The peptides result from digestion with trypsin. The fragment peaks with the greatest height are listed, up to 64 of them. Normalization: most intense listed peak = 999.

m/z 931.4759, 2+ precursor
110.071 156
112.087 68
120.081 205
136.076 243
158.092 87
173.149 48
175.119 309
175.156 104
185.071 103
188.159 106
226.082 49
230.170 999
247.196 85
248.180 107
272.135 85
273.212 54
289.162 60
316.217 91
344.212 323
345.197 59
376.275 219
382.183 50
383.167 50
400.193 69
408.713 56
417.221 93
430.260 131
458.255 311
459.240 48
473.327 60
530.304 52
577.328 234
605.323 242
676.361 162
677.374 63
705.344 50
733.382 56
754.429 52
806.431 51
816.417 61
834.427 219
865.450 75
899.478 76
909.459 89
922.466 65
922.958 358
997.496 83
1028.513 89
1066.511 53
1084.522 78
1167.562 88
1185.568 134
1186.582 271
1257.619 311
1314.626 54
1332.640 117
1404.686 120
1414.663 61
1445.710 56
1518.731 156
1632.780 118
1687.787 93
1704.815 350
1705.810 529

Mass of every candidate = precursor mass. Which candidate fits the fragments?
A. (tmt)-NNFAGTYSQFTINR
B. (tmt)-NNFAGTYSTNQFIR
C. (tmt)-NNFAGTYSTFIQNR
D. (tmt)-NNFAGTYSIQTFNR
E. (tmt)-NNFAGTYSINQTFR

The answer is (tmt)-NNFAGTYSTFIQNR, option C. Matched b and y ion counts: 16 for A, 17 for B, 22 for C, 16 for D and 15 for E.

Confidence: secure
Assigned peaks:
immonium R-NH3 112.087
immonium F 120.081
immonium Y 136.076
y1-NH3 158.092
y1 175.119
whole tag 230.170
y2-NH3 272.135
y2 289.162
a1 316.217
b1 344.212
y3-NH3 400.193
y3 417.221
a2 430.260
b2 458.255
y4 530.304
a3 577.328
b3 605.323
b4 676.361
y5 677.374
b5 733.382
a6 806.431
b6-H2O 816.417
b6 834.427
y7 865.450
p-H2O++ 922.466
p-NH3++ 922.958
b7 997.496
y8 1028.513
b8-H2O 1066.511
b8 1084.522
b9-H2O 1167.562
b9 1185.568
y10 1186.582
y11 1257.619
b10-H2O 1314.626
b10 1332.640
y12 1404.686
b11 1445.710
y13 1518.731